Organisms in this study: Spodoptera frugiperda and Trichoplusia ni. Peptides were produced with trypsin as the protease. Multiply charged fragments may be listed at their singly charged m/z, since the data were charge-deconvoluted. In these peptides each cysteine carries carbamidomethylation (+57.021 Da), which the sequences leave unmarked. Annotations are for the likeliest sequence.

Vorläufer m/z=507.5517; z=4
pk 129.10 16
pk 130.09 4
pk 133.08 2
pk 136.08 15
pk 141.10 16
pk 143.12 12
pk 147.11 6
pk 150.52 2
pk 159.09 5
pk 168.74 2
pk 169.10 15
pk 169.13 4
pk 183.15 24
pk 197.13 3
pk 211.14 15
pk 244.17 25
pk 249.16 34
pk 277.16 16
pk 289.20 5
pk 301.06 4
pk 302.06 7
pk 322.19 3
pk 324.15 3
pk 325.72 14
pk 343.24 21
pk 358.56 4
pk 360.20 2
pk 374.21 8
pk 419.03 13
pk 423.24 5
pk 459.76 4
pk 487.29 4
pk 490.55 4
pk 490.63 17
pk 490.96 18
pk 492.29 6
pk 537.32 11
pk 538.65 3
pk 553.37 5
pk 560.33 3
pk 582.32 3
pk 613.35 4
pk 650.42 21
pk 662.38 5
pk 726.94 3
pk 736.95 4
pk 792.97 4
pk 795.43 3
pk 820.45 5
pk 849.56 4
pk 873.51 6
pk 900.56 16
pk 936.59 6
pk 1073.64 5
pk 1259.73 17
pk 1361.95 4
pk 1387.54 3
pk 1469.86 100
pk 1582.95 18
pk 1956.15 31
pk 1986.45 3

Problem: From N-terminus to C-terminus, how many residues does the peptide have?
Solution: 18 residues long.

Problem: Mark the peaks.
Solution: {"y13": 1469.86, "int(IY-CO)": 249.16, "y17": 1956.15, "int(PI-CO)": 183.15, "y3": 343.24, "y6": 650.42, "y14": 1582.95, "y13+++ isotope": 490.96, "y11": 1259.73, "y13+++": 490.63, "a2": 141.10, "y1-H2O": 129.10, "int(IY)": 277.16, "imm(Y)": 136.08, "b2": 169.10, "int(PI)": 211.14, "y6++": 325.72, "y10++": 537.32, "int(PIY)": 374.21, "y9": 936.59, "y15++": 873.51, "y1": 147.11, "y5": 553.37, "imm(W)": 159.09, "y10": 1073.64, "int(PIYL)": 487.29, "int(PV-CO)": 169.13, "y1-NH3": 130.09, "y8": 849.56, "y10+++": 358.56, "int(PV)": 197.13, "int(WH)": 324.15}

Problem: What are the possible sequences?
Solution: {"APIYLPLWHSAKPPLPVK": 0.99}

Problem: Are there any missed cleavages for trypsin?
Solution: Missed cleavages: none.